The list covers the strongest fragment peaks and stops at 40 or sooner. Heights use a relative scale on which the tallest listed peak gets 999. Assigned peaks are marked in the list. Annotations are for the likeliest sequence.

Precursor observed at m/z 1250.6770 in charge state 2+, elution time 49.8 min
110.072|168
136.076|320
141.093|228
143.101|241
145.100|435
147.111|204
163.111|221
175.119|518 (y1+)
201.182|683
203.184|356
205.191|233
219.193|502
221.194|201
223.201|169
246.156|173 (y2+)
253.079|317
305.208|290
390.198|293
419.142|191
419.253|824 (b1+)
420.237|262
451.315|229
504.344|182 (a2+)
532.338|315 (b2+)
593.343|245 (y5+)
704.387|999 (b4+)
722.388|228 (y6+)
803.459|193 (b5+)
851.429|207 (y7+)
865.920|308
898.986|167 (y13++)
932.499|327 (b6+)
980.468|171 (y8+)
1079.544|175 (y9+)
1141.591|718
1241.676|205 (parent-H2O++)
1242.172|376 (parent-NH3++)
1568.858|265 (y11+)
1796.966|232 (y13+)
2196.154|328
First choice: [+304.2054]-NLGDVEGK[+304.2054]VEEEFTVAR
How sure: almost certain, 99%
Elemental formula: C95[13C]14H178N28[15N]2O36
Monoisotopic mass: 2499.3430 Da
Share of listed intensity explained: 46%
Bond coverage: 12 of 16
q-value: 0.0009
Source protein: Kinesin-like protein (C7M84_001927, A0A423TSE4)
Taxon: Penaeus vannamei
Neutral mass: 2499.339 Da
Order not shown by the fragments: G3-D4, G7-K8, F13-V15

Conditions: Sample organism: Penaeus vannamei. Sample conditions: material: hepatopancreas; treatment: white spot syndrome virus infection; time: 12 h post infection. The digest was prepared with trypsin. Analysis was carried out on Q Exactive HF.